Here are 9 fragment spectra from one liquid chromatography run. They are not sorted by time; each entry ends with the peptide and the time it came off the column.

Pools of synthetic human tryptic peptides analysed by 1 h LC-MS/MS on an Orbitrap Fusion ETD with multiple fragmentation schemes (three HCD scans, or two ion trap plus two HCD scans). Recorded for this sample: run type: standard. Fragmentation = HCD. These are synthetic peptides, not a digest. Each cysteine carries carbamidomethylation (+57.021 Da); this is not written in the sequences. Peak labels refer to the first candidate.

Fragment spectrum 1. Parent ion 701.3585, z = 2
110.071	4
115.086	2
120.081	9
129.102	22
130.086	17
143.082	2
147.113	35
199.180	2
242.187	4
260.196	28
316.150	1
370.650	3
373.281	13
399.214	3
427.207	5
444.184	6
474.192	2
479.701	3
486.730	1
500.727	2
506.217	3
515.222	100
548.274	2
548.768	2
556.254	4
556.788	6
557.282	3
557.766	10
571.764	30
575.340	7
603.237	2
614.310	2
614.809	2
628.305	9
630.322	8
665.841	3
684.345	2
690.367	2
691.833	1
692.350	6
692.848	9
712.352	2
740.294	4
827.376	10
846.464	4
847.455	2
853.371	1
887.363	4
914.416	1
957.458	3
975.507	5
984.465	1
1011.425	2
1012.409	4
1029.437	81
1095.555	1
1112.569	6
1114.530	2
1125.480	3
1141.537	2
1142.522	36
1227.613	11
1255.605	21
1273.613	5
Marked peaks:
y1 +K	147.113
y2 +L	260.196
y3 +I	373.281
y5 +SD	575.340
y6 +D	690.367
y7 +R	846.464
y8 +E	975.507
y9 +H	1112.569
y9²⁺	556.788
y10²⁺ +F	630.322
y11²⁺ +A	665.841
b2 +AA	143.082
b4 +FH	427.207
b5 +E	556.254
b6 +R	712.352
b7 +D	827.376
b8 +S	914.416
b9 +D	1029.437
b9²⁺	515.222
b10 +I	1142.522
b10²⁺	571.764
b11 +L	1255.605
b11²⁺	628.305
y1-H2O	129.102
y1-NH3	130.086
y2-H2O	242.187
y9-NH3²⁺	548.274
b9-H2O	1011.425
b9-NH3	1012.409
b9-H2O²⁺	506.217
a2	115.086
a4	399.214
a10	1114.530
a11	1227.613
p-H2O²⁺	692.350
p-NH3²⁺	692.848
internal SDI	316.150
internal RDSD	474.192
imm. H	110.071
imm. F	120.081
Best candidate: AAFHERDSDILK (0.99)
tR = 22.1 min

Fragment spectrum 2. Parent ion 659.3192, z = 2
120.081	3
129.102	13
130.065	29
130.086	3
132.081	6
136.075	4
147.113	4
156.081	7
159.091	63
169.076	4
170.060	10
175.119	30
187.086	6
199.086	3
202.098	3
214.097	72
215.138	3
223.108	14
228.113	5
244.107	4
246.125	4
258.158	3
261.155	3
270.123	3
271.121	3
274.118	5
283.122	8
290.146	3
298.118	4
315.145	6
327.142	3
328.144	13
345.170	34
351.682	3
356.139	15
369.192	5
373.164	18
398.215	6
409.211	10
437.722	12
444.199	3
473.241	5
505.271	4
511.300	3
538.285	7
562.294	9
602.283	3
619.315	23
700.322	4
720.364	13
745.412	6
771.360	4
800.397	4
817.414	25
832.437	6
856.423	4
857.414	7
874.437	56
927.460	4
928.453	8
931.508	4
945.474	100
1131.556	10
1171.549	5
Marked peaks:
y1 +R	175.119
y2 +D	290.146
y4 +SK	505.271
y5 +G	562.294
y6 +G	619.315
y7 +T	720.364
y8 +P	817.414
y8²⁺	409.211
y9 +G	874.437
y9²⁺	437.722
y10 +A	945.474
y10²⁺	473.241
y11 +W	1131.556
b2 +WW	373.164
b3 +A	444.199
y6-NH3	602.283
y7-H2O²⁺	351.682
y9-H2O	856.423
y9-NH3	857.414
y10-H2O	927.460
y10-NH3	928.453
a2	345.170
internal WAG	315.145
imm. W	159.091
Best candidate: WWAGPTGGSKDR (0.99)
tR = 25.9 min

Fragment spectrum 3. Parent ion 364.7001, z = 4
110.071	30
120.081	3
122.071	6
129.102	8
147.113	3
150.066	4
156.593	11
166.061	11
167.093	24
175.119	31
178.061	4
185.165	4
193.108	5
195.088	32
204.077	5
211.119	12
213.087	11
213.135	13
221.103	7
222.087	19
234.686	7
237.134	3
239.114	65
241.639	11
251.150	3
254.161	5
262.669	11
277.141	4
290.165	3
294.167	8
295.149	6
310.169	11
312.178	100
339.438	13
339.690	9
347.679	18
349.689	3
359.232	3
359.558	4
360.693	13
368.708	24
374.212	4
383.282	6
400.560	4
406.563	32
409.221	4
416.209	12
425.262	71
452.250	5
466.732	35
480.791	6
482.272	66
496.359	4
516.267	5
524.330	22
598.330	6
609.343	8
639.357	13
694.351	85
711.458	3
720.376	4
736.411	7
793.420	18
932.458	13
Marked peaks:
y1 +R	175.119
y2 +H	312.178
y2²⁺	156.593
y3 +I	425.262
y3²⁺	213.135
y4 +V	524.330
y4²⁺	262.669
y5 +D	639.357
y6 +P	736.411
y6²⁺	368.708
y9³⁺ +RID	374.212
y10²⁺ +P	609.343
y10³⁺	406.563
y11³⁺ +H	452.250
y11⁴⁺	339.438
b2 +TH	239.114
b6	720.376
b6²⁺	360.693
b7²⁺ +P	409.221
b8 +D	932.458
b8²⁺	466.732
b9²⁺ +V	516.267
y2-H2O	294.167
y2-NH3	295.149
b2-H2O	221.103
a2	211.119
internal DP	213.087
internal IH	251.150
internal PR	254.161
internal PRID	482.272
internal PRIDPD	694.351
imm. H	110.071
y11⁴⁺+i	339.690
Best candidate: THPRIDPDVIHR (0.99)
tR = 21.0 min

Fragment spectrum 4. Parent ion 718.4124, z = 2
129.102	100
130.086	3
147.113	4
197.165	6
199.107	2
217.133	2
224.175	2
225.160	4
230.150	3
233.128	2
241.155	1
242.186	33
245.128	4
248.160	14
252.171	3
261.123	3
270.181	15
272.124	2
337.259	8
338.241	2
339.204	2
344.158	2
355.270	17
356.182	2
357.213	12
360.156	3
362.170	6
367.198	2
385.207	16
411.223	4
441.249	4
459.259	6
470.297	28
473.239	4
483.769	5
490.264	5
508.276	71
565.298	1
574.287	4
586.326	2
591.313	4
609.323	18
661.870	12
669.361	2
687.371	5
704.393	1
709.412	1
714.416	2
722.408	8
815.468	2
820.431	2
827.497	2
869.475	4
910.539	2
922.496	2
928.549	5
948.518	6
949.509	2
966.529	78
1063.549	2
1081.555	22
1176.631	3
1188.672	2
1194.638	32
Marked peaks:
y1 +K	147.113
y2 +T	248.160
y3 +Y	411.223
y4 +P	508.276
y5 +T	609.323
y6 +L	722.408
y7 +F	869.475
y8 +P	966.529
y8²⁺	483.769
y9 +D	1081.555
y10 +L	1194.638
y11²⁺ +K	661.870
b2 +LK	242.186
b3 +L	355.270
b4 +D	470.297
b6 +PF	714.416
b7 +L	827.497
b8 +T	928.549
b10 +PY	1188.672
y1-H2O	129.102
y1-NH3	130.086
y2-H2O	230.150
y4-H2O	490.264
y5-H2O	591.313
y6-H2O	704.393
y8-H2O	948.518
y8-NH3	949.509
y9-H2O	1063.549
y10-H2O	1176.631
b2-H2O	224.175
b2-NH3	225.160
b3-H2O	337.259
b3-NH3	338.241
b8-H2O	910.539
b10-NH3²⁺	586.326
p-H2O²⁺	709.412
internal TP	199.107
internal PF-CO	217.133
internal PY-CO	233.128
internal PF	245.128
internal PY	261.123
internal TPY-H2O	344.158
internal KLD	357.213
internal DPF	360.156
internal TPY	362.170
internal PFLT	459.259
internal LDPF	473.239
Best candidate: LKLDPFLTPYTK (0.99)
tR = 43.2 min

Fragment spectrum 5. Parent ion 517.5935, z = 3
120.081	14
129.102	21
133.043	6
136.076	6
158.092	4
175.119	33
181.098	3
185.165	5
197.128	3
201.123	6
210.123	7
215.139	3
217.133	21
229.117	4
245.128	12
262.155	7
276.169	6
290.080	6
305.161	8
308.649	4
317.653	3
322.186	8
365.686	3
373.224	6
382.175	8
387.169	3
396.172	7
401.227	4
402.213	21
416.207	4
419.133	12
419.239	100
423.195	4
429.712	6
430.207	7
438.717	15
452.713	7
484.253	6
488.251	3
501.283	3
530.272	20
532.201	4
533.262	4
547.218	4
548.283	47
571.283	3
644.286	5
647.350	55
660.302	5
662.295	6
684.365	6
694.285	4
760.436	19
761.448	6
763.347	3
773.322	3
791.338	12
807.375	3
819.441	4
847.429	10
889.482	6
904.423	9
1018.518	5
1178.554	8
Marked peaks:
y1 +R	175.119
y2 +F	322.186
y3 +P	419.239
y3²⁺	210.123
y4 +E	548.283
y5 +V	647.350
y6 +L	760.436
y7 +E	889.482
y8 +E	1018.518
y9 +C	1178.554
b2 +PF	245.128
b3 +K	373.224
b5 +CE	662.295
b6 +E	791.338
b6²⁺	396.172
b7 +L	904.423
b7²⁺	452.713
y1-NH3	158.092
y2-NH3	305.161
y3-H2O	401.227
y3-NH3	402.213
y4-H2O	530.272
b5-H2O	644.286
b6-H2O	773.322
b6-H2O²⁺	387.169
a2	217.133
a6	763.347
internal VE-CO	201.123
internal VE	229.117
internal FK	276.169
internal CE	290.080
internal KCEE	547.218
imm. F	120.081
imm. C(cam)	133.043
Best candidate: PFKCEELVEPFR (0.99)
tR = 36.5 min

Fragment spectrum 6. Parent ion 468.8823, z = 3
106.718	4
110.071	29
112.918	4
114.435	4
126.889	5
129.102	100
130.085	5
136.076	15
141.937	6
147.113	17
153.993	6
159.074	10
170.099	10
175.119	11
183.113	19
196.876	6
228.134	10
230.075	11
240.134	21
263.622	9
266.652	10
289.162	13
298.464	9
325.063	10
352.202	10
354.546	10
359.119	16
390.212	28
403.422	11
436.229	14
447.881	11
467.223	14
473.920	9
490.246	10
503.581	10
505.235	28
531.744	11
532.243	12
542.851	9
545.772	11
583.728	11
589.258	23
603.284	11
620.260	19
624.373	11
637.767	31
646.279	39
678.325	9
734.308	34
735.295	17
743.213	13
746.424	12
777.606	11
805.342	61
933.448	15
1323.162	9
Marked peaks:
y1 +R	175.119
y2 +N	289.162
y3 +T	390.212
y4 +D	505.235
y5 +D	620.260
y6 +N	734.308
y7 +A	805.342
y8²⁺ +K	467.223
y9²⁺ +E	531.744
y10²⁺ +D	589.258
y11²⁺ +N	646.279
b2 +LN	228.134
y11-NH3²⁺	637.767
internal NDE	359.119
y9²⁺+i	532.243
Best candidate: LNDEKANDDTNR (0.99)
tR = 10.8 min

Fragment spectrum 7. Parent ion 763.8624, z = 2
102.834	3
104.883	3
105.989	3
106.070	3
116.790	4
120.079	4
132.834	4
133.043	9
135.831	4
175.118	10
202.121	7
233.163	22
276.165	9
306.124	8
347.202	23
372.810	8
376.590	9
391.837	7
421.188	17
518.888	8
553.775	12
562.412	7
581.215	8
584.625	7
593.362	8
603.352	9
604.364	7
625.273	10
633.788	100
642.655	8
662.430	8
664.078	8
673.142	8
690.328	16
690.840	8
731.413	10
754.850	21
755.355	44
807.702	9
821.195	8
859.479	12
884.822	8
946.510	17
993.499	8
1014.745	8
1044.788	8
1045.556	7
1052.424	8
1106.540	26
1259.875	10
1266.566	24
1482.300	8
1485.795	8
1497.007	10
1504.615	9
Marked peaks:
y1 +R	175.118
y2 +T	276.165
y3 +A	347.202
y5 +QK	603.352
y6 +Q	731.413
y7 +Q	859.479
y8 +S	946.510
y9 +C	1106.540
y9²⁺	553.775
y10 +C	1266.566
y10²⁺	633.788
y11²⁺ +L	690.328
b3 +FLC	421.188
b4 +C	581.215
b8	1052.424
y10-NH3²⁺	625.273
a2	233.163
p-H2O²⁺	754.850
p-NH3²⁺	755.355
imm. F	120.079
imm. C(cam)	133.043
Best candidate: FLCCSQQQKATR (0.99)
tR = 15.8 min

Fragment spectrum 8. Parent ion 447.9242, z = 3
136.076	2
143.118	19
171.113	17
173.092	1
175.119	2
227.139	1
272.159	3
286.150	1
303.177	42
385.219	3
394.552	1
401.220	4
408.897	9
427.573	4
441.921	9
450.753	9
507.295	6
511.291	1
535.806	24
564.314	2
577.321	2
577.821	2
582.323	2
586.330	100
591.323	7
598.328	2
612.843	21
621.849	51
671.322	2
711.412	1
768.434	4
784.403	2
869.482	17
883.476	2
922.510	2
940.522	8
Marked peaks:
y1 +R	175.119
y2 +Q	303.177
y6²⁺	401.220
y7²⁺ +V	450.753
y8²⁺ +L	507.295
y9²⁺ +G	535.806
y10²⁺ +T	586.330
y11²⁺ +A	621.849
b2 +VA	171.113
b3 +T	272.159
y2-NH3	286.150
y5-NH3	671.322
y6-NH3	784.403
y7-NH3	883.476
y10-H2O²⁺	577.321
y10-NH3²⁺	577.821
y11-H2O²⁺	612.843
b10-H2O²⁺	511.291
a2	143.118
p-H2O³⁺	441.921
internal AT	173.092
Best candidate: VATGLVLNRDQR (0.99)
tR = 24.7 min

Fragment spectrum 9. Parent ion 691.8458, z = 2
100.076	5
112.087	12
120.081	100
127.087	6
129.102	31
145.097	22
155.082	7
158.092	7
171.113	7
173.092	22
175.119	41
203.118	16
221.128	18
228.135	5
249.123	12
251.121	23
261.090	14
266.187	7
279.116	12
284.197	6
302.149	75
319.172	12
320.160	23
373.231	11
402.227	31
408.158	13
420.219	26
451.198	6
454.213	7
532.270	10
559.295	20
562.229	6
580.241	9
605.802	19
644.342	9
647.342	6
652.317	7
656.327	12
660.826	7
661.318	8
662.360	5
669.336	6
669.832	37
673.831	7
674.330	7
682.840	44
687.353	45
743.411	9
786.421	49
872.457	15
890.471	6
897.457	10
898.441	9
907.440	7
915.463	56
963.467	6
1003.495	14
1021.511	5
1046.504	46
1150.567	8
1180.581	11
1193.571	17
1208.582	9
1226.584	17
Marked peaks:
y1 +R	175.119
y3 +GS	319.172
y4 +T	420.219
y7²⁺ +VQR	402.227
y9²⁺ +ME	532.270
y10²⁺ +F	605.802
y11²⁺ +T	656.327
b2 +AT	173.092
b3 +F	320.160
b4 +M	451.198
b5 +E	580.241
b8 +VQR	963.467
b11 +TGS	1208.582
y1-NH3	158.092
y5-NH3	559.295
y6-NH3	687.353
y7-NH3	786.421
y8-NH3	915.463
y10-NH3	1193.571
b2-H2O	155.082
b3-H2O	302.149
b5-H2O	562.229
b9-H2O	1046.504
a2	145.097
a11	1180.581
p-H2O²⁺	682.840
internal TF-CO	221.128
internal VQ	228.135
internal TF	249.123
internal FM-CO	251.121
internal ME	261.090
internal FM	279.116
internal FME	408.158
imm. R-NH3	112.087
imm. F	120.081
Best candidate: ATFMEVQRTGSR (0.99)
tR = 23.0 min